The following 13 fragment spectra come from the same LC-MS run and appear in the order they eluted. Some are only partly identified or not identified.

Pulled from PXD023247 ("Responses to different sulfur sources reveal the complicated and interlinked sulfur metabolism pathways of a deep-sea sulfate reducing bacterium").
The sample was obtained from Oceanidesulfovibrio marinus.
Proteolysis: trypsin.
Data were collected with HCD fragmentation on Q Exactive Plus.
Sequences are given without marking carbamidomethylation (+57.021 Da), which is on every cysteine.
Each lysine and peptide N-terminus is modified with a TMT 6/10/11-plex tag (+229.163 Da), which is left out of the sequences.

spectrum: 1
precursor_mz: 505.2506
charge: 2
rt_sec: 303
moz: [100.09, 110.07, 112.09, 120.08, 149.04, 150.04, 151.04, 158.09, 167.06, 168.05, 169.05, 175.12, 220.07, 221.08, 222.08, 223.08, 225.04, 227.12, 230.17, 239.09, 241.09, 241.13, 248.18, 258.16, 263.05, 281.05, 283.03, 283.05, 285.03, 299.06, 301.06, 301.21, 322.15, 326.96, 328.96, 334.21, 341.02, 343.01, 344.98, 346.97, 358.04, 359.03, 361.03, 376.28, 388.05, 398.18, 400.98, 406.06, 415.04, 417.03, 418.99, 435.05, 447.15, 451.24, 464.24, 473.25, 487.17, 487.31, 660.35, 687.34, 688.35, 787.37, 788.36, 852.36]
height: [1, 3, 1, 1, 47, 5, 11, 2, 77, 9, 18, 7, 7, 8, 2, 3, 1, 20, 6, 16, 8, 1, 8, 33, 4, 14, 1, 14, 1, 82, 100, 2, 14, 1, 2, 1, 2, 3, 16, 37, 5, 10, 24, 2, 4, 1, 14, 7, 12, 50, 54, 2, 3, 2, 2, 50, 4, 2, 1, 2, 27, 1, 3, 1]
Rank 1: not identified

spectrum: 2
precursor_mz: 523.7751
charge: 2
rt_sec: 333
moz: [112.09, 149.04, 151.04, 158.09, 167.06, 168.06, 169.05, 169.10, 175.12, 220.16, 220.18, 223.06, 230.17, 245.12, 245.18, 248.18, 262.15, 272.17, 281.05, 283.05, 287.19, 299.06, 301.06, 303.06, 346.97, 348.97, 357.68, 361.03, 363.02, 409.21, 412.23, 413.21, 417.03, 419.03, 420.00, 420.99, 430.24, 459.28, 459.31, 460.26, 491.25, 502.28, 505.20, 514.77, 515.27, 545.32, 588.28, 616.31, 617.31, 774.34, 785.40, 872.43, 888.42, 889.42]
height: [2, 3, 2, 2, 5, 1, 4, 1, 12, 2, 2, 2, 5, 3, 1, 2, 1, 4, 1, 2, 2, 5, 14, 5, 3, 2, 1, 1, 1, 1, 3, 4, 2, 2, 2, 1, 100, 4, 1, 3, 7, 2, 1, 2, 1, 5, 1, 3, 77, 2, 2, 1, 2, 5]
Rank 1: GTNDPASR (fair)
Matched peaks: {"112.09": "imm(R-NH3)", "158.09": "y(1)-NH3", "169.10": "int PA", "175.12": "y(1)", "230.17": "tag ion", "245.12": "y(2)-NH3", "262.15": "y(2)", "287.19": "b(1)", "412.23": "y(4)-H2O", "413.21": "y(4)-NH3", "430.24": "y(4)", "502.28": "b(3)", "514.77": "prec-H2O++", "515.27": "prec-NH3++", "617.31": "b(4)", "785.40": "b(6)", "872.43": "b(7)"}

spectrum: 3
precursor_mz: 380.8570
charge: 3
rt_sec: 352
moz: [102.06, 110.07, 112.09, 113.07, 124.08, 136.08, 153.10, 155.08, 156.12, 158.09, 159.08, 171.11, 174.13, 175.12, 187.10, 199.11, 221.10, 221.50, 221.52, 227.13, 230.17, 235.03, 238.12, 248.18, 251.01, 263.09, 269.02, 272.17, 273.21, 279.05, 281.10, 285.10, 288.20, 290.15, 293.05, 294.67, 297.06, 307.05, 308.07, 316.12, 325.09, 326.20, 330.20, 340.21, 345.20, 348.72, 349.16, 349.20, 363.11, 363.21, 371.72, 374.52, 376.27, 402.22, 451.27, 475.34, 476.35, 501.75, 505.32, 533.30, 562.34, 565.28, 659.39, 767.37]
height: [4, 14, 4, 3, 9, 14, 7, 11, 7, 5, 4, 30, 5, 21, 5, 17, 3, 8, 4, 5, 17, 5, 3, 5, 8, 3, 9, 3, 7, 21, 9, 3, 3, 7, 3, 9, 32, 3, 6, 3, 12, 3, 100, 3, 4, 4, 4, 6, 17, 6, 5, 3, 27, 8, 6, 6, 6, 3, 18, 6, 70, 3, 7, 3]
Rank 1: no peptide assigned

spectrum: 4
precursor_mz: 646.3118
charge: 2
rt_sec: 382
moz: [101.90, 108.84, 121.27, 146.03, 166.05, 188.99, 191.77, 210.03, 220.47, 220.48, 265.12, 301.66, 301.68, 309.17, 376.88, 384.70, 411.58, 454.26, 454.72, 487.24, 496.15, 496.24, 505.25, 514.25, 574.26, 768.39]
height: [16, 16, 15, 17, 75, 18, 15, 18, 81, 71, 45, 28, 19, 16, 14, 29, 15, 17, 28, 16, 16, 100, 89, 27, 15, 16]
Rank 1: no peptide assigned

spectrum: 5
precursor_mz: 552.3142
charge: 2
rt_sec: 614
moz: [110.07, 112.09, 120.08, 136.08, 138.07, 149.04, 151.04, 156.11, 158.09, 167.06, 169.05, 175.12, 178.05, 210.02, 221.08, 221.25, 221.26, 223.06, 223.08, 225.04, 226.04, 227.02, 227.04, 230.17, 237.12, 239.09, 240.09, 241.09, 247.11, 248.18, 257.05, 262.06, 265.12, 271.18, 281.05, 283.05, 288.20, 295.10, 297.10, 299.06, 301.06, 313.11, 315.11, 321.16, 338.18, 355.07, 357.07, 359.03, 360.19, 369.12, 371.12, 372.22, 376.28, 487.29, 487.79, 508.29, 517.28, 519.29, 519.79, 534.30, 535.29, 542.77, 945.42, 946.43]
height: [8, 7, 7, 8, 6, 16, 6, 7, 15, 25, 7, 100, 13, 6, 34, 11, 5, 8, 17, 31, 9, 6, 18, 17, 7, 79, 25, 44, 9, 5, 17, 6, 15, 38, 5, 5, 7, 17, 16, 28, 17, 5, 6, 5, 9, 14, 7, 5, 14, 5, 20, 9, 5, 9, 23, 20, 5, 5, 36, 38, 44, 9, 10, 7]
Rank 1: unidentified

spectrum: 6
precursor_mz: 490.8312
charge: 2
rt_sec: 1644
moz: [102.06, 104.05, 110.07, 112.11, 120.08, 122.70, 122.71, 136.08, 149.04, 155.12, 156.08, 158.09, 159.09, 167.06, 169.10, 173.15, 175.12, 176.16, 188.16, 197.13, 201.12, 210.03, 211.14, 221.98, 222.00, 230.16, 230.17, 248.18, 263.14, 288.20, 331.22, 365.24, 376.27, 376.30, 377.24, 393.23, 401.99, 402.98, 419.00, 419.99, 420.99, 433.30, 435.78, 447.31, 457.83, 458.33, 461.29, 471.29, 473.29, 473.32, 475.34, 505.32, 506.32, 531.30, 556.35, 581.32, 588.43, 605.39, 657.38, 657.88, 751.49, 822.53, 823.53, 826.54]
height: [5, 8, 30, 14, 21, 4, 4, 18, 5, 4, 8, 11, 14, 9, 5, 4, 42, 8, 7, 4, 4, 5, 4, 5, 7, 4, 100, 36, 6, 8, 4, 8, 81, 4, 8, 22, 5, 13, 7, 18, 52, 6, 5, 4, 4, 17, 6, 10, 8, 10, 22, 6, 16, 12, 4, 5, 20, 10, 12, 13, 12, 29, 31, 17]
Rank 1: no reliable match

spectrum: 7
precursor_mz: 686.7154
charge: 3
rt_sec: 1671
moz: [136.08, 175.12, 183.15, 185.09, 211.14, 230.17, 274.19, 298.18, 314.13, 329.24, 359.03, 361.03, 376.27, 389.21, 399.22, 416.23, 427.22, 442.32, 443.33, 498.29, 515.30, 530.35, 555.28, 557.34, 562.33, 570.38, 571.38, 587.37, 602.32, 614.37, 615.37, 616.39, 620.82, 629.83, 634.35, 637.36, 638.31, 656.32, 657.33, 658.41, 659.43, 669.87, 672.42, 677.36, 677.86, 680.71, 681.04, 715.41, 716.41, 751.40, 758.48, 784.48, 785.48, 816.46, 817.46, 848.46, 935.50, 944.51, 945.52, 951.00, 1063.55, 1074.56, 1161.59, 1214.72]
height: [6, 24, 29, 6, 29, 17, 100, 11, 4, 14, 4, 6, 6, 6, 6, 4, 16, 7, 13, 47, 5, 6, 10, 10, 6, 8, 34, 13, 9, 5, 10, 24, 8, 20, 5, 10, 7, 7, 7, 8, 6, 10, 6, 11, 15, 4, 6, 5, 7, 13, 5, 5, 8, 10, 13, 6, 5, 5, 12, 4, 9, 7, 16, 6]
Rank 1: GRPIGGLDQSGAYPITAR (good)
Cleavages seen: 7 of 17
Matched peaks: {"136.08": "imm(Y)", "175.12": "y(1)", "230.17": "tag ion", "498.29": "b(8)++", "557.34": "y(5)", "562.33": "b(9)++", "634.35": "b(11)++", "669.87": "b(12)++", "680.71": "prec-H2O+++", "681.04": "prec-NH3+++", "751.40": "b(13)++", "848.46": "y(8)", "935.50": "y(9)", "1063.55": "y(10)"}
Likely interfering peptide: GEVVAVGPGK (2+, m/z 685.92): y(1) 376.27, b(2) 416.23, b(3) 515.30, y(3) 530.35, y(4) 587.37, b(4) 614.37, b(6) 784.48

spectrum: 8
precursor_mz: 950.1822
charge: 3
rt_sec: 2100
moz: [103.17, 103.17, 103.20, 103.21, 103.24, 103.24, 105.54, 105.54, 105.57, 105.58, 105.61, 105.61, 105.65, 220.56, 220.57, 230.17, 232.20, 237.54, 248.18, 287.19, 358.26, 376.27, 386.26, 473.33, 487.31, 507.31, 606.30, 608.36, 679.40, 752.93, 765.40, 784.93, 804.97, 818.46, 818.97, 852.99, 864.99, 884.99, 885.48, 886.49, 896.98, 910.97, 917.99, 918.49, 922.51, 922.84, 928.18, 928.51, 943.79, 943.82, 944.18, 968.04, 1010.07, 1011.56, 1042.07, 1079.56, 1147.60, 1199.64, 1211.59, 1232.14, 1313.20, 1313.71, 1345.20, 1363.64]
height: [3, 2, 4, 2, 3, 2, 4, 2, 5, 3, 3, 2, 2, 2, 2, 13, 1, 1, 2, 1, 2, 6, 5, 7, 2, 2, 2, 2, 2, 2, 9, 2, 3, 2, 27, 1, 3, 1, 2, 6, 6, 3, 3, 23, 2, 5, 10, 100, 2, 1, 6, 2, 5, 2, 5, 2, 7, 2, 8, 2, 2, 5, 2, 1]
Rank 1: not identified

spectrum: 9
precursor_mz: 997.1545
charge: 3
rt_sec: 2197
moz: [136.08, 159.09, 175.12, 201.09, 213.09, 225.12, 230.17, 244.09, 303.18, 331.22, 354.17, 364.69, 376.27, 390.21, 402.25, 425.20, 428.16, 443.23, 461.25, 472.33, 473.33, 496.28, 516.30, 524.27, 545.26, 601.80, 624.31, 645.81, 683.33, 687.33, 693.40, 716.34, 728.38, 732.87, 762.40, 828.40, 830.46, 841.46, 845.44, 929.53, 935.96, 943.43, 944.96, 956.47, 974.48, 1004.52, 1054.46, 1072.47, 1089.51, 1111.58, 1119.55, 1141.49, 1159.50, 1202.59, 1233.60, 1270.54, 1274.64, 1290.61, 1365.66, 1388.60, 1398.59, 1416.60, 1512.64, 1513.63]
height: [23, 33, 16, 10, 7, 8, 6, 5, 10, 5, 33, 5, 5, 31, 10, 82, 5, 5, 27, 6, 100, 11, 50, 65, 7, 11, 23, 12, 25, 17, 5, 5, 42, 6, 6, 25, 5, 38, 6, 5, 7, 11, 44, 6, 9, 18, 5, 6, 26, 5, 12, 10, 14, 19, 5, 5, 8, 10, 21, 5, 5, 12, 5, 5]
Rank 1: ETTSVCCYCAVGCGLIVHTDTK (tentative)
Matched peaks: {"136.08": "imm(Y)", "230.17": "tag ion", "331.22": "a(1)", "376.27": "y(1)", "693.40": "y(4)", "830.46": "y(5)", "929.53": "y(6)"}

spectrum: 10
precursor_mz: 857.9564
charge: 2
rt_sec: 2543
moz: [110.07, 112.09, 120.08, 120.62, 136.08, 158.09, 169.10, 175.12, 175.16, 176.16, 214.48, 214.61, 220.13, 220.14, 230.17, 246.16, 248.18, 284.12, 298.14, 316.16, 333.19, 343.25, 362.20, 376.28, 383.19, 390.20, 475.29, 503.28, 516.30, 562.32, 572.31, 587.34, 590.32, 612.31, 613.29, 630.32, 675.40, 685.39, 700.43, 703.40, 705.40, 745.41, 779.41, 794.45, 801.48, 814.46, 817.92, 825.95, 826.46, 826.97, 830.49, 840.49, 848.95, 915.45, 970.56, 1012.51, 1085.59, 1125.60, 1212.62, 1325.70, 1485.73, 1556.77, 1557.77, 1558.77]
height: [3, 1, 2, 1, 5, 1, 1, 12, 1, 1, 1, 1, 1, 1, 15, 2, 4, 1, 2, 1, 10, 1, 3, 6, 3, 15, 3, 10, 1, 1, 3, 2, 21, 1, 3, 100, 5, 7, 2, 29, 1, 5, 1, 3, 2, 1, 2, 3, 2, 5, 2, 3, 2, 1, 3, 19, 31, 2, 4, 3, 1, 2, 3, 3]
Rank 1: CLSLPGIDPAESAR (firm)
Cleavages seen: 10 of 13
Matched peaks: {"112.09": "imm(R-NH3)", "158.09": "y(1)-NH3", "169.10": "int PA", "175.12": "y(1)", "230.17": "tag ion", "246.16": "y(2)", "284.12": "int DPA", "298.14": "int PAE", "316.16": "y(3)-NH3", "333.19": "y(3)", "362.20": "a(1)", "383.19": "int PGID", "390.20": "b(1)", "475.29": "a(2)", "503.28": "b(2)", "562.32": "a(3)", "572.31": "b(3)-H2O", "590.32": "b(3)", "612.31": "y(6)-H2O", "613.29": "y(6)-NH3", "630.32": "y(6)", "675.40": "a(4)", "685.39": "b(4)-H2O", "703.40": "b(4)", "848.95": "prec-H2O++", "915.45": "y(9)", "970.56": "b(7)", "1012.51": "y(10)", "1085.59": "b(8)", "1125.60": "y(11)", "1212.62": "y(12)", "1325.70": "y(13)"}

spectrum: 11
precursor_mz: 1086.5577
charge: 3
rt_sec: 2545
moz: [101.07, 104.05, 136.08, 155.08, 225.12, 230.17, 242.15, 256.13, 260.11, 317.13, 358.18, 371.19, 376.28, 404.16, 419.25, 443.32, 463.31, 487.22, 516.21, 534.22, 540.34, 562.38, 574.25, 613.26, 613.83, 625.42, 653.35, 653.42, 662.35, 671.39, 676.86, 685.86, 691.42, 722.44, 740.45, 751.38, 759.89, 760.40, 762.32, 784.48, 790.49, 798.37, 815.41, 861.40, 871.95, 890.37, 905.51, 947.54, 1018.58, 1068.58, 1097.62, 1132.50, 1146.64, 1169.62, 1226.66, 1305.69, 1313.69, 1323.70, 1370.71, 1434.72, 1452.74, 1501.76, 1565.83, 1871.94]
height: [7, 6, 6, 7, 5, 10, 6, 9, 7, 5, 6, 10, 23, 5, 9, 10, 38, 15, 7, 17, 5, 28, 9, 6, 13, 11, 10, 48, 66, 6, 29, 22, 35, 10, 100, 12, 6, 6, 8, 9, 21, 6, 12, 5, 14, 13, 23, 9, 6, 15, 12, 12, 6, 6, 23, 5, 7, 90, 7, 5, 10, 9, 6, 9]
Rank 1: no reliable match

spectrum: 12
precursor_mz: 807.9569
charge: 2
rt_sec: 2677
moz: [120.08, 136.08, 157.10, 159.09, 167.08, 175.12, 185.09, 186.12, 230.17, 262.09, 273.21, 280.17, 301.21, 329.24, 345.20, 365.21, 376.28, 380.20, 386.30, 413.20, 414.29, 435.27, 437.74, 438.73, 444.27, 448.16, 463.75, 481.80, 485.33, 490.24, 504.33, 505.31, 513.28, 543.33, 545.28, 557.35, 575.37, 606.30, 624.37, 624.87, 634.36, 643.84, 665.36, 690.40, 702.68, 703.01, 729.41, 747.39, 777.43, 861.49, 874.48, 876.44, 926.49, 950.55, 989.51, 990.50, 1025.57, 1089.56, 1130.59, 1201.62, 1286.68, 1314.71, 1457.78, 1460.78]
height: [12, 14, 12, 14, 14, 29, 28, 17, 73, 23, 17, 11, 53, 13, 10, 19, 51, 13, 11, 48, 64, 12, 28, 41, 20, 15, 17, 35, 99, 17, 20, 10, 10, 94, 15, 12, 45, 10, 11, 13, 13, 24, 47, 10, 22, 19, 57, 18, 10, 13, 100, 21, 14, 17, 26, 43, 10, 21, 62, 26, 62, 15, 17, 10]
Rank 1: no reliable match

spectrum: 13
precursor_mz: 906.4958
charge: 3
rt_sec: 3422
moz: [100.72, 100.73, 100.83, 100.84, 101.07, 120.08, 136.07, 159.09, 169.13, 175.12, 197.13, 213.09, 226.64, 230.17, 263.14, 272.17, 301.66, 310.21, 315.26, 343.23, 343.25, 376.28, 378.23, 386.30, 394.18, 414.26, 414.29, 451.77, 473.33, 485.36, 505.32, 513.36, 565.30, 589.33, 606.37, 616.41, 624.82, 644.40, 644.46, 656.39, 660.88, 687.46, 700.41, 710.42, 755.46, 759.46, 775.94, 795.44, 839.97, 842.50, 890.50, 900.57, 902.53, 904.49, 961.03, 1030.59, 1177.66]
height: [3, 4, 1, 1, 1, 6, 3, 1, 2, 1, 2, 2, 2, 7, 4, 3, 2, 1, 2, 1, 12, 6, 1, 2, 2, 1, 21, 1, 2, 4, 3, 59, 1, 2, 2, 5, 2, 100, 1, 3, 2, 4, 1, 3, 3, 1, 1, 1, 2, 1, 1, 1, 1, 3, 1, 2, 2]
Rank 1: NIAQVFQFPVLYDTM(+15.99)TVEK (good)
Cleavages seen: 7 of 18
Matched peaks: {"101.07": "imm(Q)", "120.08": "imm(F)", "136.07": "imm(Y)", "230.17": "tag ion", "376.28": "y(1)", "505.32": "y(2)", "656.39": "b(4)", "755.46": "b(5)", "902.53": "b(6)", "1030.59": "b(7)", "1177.66": "b(8)"}